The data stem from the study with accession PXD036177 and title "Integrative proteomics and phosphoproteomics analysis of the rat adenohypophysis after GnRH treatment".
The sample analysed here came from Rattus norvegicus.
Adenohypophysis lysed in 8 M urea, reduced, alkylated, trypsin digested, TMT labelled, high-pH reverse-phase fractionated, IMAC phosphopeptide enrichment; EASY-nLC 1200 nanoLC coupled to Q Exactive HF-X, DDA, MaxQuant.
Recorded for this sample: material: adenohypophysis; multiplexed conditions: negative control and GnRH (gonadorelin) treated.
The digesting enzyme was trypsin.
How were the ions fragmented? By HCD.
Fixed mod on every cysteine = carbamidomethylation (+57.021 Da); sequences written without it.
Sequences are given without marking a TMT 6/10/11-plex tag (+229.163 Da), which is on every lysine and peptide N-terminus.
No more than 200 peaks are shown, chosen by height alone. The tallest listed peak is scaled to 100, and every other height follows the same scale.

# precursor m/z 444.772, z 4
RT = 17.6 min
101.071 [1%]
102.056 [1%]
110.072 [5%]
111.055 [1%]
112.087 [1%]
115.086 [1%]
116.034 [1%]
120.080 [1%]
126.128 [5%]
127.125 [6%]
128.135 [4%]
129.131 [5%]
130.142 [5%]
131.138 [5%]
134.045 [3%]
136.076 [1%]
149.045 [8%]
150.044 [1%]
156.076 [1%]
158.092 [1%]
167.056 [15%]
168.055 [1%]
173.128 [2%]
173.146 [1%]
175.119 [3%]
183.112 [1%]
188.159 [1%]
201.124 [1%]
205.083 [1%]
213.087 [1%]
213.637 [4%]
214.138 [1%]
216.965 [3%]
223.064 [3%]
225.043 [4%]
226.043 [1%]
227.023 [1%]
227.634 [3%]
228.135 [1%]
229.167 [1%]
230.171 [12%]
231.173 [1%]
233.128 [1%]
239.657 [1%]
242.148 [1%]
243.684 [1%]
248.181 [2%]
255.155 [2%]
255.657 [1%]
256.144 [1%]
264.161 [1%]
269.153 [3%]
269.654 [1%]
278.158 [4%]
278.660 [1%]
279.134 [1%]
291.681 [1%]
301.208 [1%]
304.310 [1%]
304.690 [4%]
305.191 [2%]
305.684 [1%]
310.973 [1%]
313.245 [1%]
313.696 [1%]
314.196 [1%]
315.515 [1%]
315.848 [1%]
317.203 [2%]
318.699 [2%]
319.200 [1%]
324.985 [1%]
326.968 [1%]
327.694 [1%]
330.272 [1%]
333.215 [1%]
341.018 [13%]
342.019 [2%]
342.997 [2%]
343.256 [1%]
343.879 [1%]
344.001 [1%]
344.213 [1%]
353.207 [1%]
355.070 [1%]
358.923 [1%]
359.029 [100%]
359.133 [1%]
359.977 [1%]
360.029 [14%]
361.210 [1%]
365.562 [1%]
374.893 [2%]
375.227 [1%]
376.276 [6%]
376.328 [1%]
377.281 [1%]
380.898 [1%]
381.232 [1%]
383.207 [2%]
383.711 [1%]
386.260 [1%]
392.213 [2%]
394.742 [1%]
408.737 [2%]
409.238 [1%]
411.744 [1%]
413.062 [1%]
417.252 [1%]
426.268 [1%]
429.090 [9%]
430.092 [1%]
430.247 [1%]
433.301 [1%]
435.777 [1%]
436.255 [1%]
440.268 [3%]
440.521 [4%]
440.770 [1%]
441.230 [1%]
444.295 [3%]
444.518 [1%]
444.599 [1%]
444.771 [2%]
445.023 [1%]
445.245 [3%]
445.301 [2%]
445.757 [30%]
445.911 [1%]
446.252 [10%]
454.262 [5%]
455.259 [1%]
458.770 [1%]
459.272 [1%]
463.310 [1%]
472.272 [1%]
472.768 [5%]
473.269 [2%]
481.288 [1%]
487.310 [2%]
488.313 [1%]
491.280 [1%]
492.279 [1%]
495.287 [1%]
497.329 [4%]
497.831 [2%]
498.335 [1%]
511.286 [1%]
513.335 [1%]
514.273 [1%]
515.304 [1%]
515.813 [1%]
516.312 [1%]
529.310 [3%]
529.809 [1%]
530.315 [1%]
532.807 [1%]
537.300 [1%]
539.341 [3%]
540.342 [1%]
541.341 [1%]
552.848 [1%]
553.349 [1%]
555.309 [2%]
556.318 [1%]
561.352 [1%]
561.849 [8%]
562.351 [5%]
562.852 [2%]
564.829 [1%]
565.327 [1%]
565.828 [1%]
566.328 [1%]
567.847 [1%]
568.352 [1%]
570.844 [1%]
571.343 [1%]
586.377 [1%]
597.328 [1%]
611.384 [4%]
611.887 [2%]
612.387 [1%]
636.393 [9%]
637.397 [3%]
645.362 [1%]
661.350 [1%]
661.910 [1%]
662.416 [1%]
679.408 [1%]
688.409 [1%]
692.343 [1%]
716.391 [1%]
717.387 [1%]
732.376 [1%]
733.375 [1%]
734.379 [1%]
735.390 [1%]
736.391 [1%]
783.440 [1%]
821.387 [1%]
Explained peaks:
m/z 102.056: imm E
m/z 110.072: imm H
m/z 126.128: reporter
m/z 127.125: reporter
m/z 128.135: reporter
m/z 129.131: reporter
m/z 130.142: reporter
m/z 131.138: reporter
m/z 136.076: imm Y
m/z 227.634: b2(2+)
m/z 228.135: b2(2+) isotope
m/z 230.171: intact tag
m/z 231.173: intact tag isotope
m/z 269.153: b3-H2O(2+)
m/z 269.654: b3-H2O(2+) isotope
m/z 278.158: b3(2+)
m/z 278.660: b3(2+) isotope
m/z 317.203: b1
m/z 318.699: y3(2+)
m/z 319.200: y3(2+) isotope
m/z 327.694: b4(2+)
m/z 376.276: y1
m/z 377.281: y1 isotope
m/z 380.898: b6(3+)
m/z 381.232: b6(3+) isotope
m/z 383.207: b5-H2O(2+)
m/z 383.711: b5-H2O(2+) isotope
m/z 392.213: b5(2+)
m/z 426.268: a2
m/z 436.255: b2-H2O
m/z 440.268: prec-H2O(4+)
m/z 440.521: prec-H2O(4+) isotope
m/z 440.770: prec-H2O(4+) 2nd isotope
m/z 444.771: prec(4+)
m/z 445.023: prec(4+) isotope
m/z 454.262: b2
m/z 497.329: y4(2+)
m/z 497.831: y4(2+) isotope
m/z 498.335: y4(2+) 2nd isotope
m/z 537.300: b3-H2O
m/z 539.341: y2
m/z 540.342: y2 isotope
m/z 541.341: y2 2nd isotope
m/z 552.848: y5-H2O(2+)
m/z 553.349: y5-H2O(2+) isotope
m/z 555.309: b3
m/z 561.849: y5(2+)
m/z 562.351: y5(2+) isotope
m/z 562.852: y5(2+) 2nd isotope
m/z 570.844: b6(2+)
m/z 571.343: b6(2+) isotope
m/z 586.377: int(VEK)
m/z 611.384: y6(2+)
m/z 611.887: y6(2+) isotope
m/z 612.387: y6(2+) 2nd isotope
m/z 636.393: y3
m/z 637.397: y3 isotope
m/z 661.910: y7(2+)
m/z 662.416: y7(2+) isotope
Call: SHTVEKPYK
Chance of being right: 99%
Modifications: only the fixed ones; Intensity explained: 31%; Bond coverage: 8 of 8; Protein: Zinc finger protein 619 like 1 (Zfp619l1, A0A8I5Y542); Taxon: Rattus norvegicus; Observed mass: 1775.059 Da; Order not shown by the fragments: none